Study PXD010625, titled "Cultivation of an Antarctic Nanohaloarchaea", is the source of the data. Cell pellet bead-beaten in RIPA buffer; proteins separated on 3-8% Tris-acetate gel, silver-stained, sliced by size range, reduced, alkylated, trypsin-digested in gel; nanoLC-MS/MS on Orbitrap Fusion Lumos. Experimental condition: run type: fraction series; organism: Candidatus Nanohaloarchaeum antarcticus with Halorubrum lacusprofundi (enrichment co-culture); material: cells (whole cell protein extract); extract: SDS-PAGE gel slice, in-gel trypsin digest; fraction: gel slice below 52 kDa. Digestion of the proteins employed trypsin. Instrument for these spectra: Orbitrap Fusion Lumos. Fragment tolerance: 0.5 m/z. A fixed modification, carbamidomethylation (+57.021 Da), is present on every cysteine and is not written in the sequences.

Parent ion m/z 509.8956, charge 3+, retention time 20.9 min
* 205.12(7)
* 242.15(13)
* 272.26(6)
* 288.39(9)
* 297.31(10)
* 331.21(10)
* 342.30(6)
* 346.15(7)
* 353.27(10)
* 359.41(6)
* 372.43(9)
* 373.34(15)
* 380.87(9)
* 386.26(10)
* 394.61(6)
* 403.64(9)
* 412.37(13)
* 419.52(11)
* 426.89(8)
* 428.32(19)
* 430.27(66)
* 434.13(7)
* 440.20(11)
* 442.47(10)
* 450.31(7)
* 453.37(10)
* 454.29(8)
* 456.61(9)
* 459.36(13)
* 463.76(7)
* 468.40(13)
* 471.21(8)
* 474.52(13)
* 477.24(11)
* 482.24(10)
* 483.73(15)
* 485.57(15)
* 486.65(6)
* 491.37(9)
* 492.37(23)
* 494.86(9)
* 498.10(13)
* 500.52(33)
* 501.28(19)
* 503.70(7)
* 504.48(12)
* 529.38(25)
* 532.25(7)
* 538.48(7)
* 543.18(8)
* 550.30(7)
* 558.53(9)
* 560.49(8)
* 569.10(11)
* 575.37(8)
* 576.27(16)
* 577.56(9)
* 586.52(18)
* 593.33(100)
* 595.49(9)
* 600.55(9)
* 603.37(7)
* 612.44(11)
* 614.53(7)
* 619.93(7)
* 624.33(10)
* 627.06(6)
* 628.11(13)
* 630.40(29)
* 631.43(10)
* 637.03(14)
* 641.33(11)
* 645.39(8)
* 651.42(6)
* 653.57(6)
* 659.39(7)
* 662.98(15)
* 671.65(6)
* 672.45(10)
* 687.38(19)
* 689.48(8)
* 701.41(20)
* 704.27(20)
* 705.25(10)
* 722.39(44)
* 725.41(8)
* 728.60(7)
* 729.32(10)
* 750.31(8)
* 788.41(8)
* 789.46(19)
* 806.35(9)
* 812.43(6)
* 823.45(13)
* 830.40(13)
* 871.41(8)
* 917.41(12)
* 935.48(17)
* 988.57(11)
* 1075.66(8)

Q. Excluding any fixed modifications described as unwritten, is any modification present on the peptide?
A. Yes. Present: oxidation on M5.

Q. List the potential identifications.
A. ANKDM(+15.99)ETEYGTPR, 0.99

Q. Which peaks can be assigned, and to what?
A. y2 (272.26) | y3 (373.34) | y7++ (412.37) | y4 (430.27) | y5-H2O (575.37) | b5 (576.27) | y5 (593.33) | b11-H2O++ (619.93) | y6 (722.39) | y12++ (729.32) | b7 (806.35) | y7 (823.45) | b8-H2O (917.41) | b8 or y8-NH3 (935.48)

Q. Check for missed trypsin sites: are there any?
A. Total missed: 1 (after K3).

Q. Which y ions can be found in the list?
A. y2, y3, y4, y5, y6, y7 and y12.

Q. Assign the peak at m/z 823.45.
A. m/z 823.45 represents y7, namely the last 7 residues (TEYGTPR), charge 1+.

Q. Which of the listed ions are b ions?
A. b5 and b7.